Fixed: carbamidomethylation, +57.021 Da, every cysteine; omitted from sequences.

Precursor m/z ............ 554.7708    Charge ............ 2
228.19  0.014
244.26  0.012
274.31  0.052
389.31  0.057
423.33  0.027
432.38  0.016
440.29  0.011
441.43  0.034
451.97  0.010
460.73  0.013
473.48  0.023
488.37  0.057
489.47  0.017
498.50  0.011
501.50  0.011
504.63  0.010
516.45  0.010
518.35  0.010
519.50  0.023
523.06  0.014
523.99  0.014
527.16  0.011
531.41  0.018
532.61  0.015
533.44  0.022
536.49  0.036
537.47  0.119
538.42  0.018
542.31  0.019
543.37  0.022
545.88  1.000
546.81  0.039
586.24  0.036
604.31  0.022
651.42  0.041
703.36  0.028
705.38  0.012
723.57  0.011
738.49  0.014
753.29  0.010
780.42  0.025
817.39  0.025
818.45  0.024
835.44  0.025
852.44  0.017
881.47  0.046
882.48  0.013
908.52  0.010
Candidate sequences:
- QQNSYVDVR [99%]
PTMs: none
Theoretical neutral mass: 1107.5309 Da
Bonds covered: 4 of 8
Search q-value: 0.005
Source protein: Receptor protein-tyrosine kinase (A0A8W8IGM0)
Taxon: Magallana gigas
Observed mass: 1107.527 Da
Residues whose order the peaks leave open: Q1-S4, V8-R9
Fragment annotation: 274.31 is y(2); 389.31 is y(3); 488.37 is y(4); 489.47 is y(4) 13C; 545.88 is precursor-H2O(2+); 604.31 is b(5)-NH3; 651.42 is y(5); 703.36 is b(6)-NH3; 817.39 is b(7)-H2O

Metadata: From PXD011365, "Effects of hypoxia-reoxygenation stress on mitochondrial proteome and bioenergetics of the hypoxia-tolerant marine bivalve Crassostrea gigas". The material is from Magallana gigas. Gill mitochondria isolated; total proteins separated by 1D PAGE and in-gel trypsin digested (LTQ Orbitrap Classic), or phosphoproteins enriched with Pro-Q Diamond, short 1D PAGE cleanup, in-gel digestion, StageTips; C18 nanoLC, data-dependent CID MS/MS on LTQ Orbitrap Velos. Conditions of this sample: material: gill mitochondria; extract: phosphoprotein-enriched mitochondrial proteins. Protein cleavage by trypsin. Fragment tolerance: 0.5 m/z.